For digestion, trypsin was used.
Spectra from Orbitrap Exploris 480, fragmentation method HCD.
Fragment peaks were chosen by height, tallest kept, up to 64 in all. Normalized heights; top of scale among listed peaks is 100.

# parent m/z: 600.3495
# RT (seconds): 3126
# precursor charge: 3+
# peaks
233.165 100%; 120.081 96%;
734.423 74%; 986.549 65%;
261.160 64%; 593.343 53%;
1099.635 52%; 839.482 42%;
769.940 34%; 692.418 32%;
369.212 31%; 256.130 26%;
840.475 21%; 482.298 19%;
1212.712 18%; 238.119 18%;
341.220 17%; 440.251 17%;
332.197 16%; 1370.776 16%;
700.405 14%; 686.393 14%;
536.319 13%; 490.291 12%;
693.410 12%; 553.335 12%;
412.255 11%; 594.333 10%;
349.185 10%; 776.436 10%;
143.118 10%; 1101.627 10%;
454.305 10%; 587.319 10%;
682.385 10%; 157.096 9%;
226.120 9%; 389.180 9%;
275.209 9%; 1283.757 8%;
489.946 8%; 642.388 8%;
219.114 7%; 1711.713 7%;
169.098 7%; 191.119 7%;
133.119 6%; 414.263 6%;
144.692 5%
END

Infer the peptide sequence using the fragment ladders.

The neutral mass is 1798.027 Da for the 3+ precursor at m/z 600.3495.

Start at 19.018 (water plus a proton) and follow the y series from the C-terminus:
y2 275.209: +256.191 = maybe K + K
y4 536.319: +261.110 = a gap, perhaps F + N
y5 593.343: +57.024 = G
y6 692.418: +99.075 = V
y7 839.482: +147.064 = F
y8 986.549: +147.067 = F
y9 1099.635: +113.086 = L/I
y10 1212.712: +113.077 = L/I
y11 1283.757: +71.045 = A
y12 1370.776: +87.019 = S
MH+ - last y ion: 428.26 = a stretch that the mass alone does not identify

b series read N-terminus first; origin at a proton (1.007):
b2 261.160: +260.153 = a gap, perhaps F + L/I
b3 332.197: +71.037 = A
b ion 587.319: +255.122 = a stretch that the mass alone does not identify
b ion 700.405: +113.086 = L/I

Between the cleavages of b 332.197 and y 1370.776, by the precursor mass: 97.07 = P

From these steps alone: (260.153 Da)APSALLFFVG(261.110 Da)(256.191 Da). I and L are not distinguished.

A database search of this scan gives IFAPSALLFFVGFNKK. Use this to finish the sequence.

The gap of 260.153 is IF, calculated 260.152.
The gap of 261.110 is FN, calculated 261.111.
The gap of 256.191 is KK, calculated 256.190.
The whole peptide comes to 1798.018 Da, against 1798.027 measured.

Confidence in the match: 99%
Peaks accounted for:
F immonium	120.081
int. VG	157.096
int. AP	169.098
int. FA-CO	191.119
int. FA	219.114
a2	233.165
int. APS-H2O	238.119
int. APS	256.130
b2	261.160
y2	275.209
b3	332.197
int. PSAL	369.212
int. PSALL	482.298
y4	536.319
b6	587.319
y5	593.343
y11++	642.388
b7-H2O	682.385
y6	692.418
b7	700.405
y13++	734.423
y14++	769.940
y7	839.482
y8	986.549
y9	1099.635
y10	1212.712
y11	1283.757
y12	1370.776